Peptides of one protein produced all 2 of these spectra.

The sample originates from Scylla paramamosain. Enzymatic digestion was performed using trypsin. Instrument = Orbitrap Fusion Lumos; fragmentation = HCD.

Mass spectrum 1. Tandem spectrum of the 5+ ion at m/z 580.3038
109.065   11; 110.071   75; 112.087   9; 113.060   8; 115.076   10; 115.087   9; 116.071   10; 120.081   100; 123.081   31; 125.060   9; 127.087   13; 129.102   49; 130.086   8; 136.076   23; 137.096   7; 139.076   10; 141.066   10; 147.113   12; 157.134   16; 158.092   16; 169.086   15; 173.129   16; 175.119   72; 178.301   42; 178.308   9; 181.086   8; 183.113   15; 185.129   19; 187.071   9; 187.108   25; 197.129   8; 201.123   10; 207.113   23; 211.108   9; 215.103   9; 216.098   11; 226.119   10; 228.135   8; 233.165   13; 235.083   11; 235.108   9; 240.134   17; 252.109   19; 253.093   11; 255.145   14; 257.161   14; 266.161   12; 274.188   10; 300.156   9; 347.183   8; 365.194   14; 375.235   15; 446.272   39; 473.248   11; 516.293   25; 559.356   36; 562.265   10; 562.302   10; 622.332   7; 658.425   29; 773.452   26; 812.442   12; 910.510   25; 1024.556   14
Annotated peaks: [(175.119, "y1"), (274.188, "y2"), (375.235, "y3"), (446.272, "y4"), (559.356, "y5"), (658.425, "y6"), (773.452, "y7"), (910.510, "y8"), (1024.556, "y9"), (228.135, "b2"), (365.194, "b3"), (622.332, "b5"), (158.092, "y1-NH3"), (257.161, "y2-NH3"), (211.108, "b2-NH3"), (347.183, "b3-H2O"), (157.134, "internal IA-CO"), (173.129, "internal VT-CO"), (183.113, "internal VT-H2O"), (185.129, "internal IA"), (187.071, "internal AD"), (187.108, "internal DV-CO"), (201.123, "internal VT"), (207.113, "internal FS-CO"), (215.103, "internal DV"), (216.098, "internal TN"), (235.108, "internal FS"), (252.109, "internal NH"), (253.093, "internal HD"), (266.161, "internal HK"), (300.156, "internal IAD"), (110.071, "imm(H)"), (112.087, "imm(R-NH3)"), (120.081, "imm(F)")]
Peptide candidates: {"LNHKEFSFIADVTNEKNHDVLATVR": 0.99}

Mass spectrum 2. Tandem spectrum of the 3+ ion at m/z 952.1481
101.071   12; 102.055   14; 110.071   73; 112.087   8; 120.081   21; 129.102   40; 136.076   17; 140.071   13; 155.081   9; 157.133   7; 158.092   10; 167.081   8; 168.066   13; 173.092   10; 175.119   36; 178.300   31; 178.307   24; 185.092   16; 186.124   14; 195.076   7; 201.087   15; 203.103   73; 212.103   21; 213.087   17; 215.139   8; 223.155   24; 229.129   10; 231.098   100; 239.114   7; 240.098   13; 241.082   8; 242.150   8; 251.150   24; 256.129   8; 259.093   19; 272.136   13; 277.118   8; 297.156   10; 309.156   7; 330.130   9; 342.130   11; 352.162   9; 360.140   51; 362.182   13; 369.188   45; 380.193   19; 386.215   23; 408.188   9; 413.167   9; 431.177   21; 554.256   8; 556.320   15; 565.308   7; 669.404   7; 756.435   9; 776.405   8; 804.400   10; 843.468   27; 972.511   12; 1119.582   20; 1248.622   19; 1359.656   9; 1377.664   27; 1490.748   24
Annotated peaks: [(175.119, "y1"), (386.215, "y3"), (556.320, "y5"), (669.404, "y6"), (756.435, "y7"), (843.468, "y8"), (972.511, "y9"), (1119.582, "y10"), (1248.622, "y11"), (1377.664, "y12"), (1490.748, "y13"), (231.098, "b2"), (360.140, "b3"), (431.177, "b4"), (158.092, "y1-NH3"), (272.136, "y2-NH3"), (369.188, "y3-NH3"), (1359.656, "y12-H2O"), (213.087, "b2-H2O"), (342.130, "b3-H2O"), (413.167, "b4-H2O"), (203.103, "a2"), (173.092, "internal EA-CO"), (186.124, "internal GK"), (201.087, "internal EA"), (212.103, "internal PN"), (223.155, "internal LH-CO"), (241.082, "internal EE-H2O"), (242.150, "internal IQ"), (251.150, "internal LH"), (259.093, "internal EE"), (277.118, "internal EF"), (330.130, "internal EEA"), (362.182, "internal ELH-H2O"), (380.193, "internal ELH"), (101.071, "imm(Q)"), (102.055, "imm(E)"), (110.071, "imm(H)"), (112.087, "imm(R-NH3)"), (120.081, "imm(F)")]
Peptide candidates: {"TEEAIQQGKELHIEEFESSLGLPNR": 0.99}

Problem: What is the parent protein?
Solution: Tyrosinase copper-binding domain-containing protein (O3P69_015327, A0AAW0T6A2).

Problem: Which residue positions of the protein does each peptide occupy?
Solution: LNHKEFSFIADVTNEKNHDVLATVR (478-502), TEEAIQQGKELHIEEFESSLGLPNR (566-590).

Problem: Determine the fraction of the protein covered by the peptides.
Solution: 7% of the protein: 50 of 674 residues.